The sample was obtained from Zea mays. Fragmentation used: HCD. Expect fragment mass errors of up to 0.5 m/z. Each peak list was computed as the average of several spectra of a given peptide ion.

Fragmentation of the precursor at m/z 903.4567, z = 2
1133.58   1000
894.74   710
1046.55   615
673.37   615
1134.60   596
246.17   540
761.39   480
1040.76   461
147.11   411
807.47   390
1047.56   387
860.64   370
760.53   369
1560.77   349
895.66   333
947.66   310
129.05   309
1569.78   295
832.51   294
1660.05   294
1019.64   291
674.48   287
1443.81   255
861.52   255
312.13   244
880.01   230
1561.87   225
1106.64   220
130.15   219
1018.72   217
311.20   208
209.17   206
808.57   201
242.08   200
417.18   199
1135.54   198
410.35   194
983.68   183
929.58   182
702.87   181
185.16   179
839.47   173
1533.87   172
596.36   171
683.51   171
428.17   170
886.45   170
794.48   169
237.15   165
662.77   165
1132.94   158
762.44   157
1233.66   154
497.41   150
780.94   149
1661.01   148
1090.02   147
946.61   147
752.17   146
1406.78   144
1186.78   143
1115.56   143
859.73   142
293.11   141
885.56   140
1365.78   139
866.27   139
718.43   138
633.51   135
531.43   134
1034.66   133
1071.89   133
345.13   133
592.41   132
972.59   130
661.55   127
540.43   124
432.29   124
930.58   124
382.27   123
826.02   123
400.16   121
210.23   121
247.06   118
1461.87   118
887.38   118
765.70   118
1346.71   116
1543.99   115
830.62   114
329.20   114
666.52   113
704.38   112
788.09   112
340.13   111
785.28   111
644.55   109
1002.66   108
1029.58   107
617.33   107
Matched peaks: {"y1": 147.11, "y2": 246.17, "y3": 345.13, "y4": 432.29, "y7": 673.37, "y8": 760.53, "y9": 859.73, "y10": 946.61, "b3": 417.18, "b5": 633.51, "b6": 761.39, "b7": 860.64, "b8": 947.66, "b9": 1046.55, "b10": 1133.58, "b14": 1461.87, "b15": 1560.77, "b16": 1660.05, "b3-NH3": 400.16, "b9-NH3": 1029.58, "b10-H2O": 1115.56, "b14-H2O": 1443.81, "a7": 832.51, "a1 or y1-H2O": 129.05, "y10-NH3 or b8-H2O": 929.58, "p-H2O 2+": 894.74, "y7 isotope": 674.48, "b6 isotope": 762.44, "b7 isotope": 861.52, "b9 isotope": 1047.56, "b10 isotope": 1134.60, "b15 isotope": 1561.87, "b16 isotope": 1661.01}
Call: RMESEQVSVSPGSSVVK
Reliability: near certain
Mods: none; Theoretical neutral mass: 1804.8989 Da; Share of listed intensity explained: 49%; Backbone bonds with an ion: 11 of 16